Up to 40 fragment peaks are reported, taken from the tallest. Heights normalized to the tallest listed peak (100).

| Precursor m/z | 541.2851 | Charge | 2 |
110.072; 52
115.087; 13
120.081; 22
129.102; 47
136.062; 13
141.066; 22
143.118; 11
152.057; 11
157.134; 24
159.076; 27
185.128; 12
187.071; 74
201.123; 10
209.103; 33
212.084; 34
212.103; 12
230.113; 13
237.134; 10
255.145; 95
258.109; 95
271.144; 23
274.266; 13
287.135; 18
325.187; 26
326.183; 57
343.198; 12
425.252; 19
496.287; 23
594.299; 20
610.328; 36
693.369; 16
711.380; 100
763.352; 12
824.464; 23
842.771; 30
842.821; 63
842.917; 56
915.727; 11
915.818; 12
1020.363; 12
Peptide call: ADALTNAVAHV
Reliability: 99%
Mods: none
Formula: C46H76N14O16
Theoretical neutral mass: 1080.5564 Da
Intensity explained: 60%
Fragment assignments: 711.380: y7, 258.109: b3, 255.145: y2, 187.071: b2, 326.183: y3, 110.072: imm. H, 610.328: y6, 209.103: int AH, 159.076: a2, 157.134: int AL-CO, 824.464: y8, 496.287: y5, 425.252: y4, 287.135: int TNA, 693.369: y7-H2O, 230.113: a3, 185.128: int AL, 237.134: y2-H2O

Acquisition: Material from Homo sapiens was analysed. The study characterizes the low molecular weight peptidome of human wound fluids (sterile acute drainage fluid after mastectomy, and dressing fluid from non-infected and infected facial skin graft wounds) to find biomarkers and antimicrobial peptides. Conditions of this sample: material: wound fluid; method: Q Exactive HF-X, label free, data-dependent acquisition. Which protease was used? None; the peptides were measured undigested.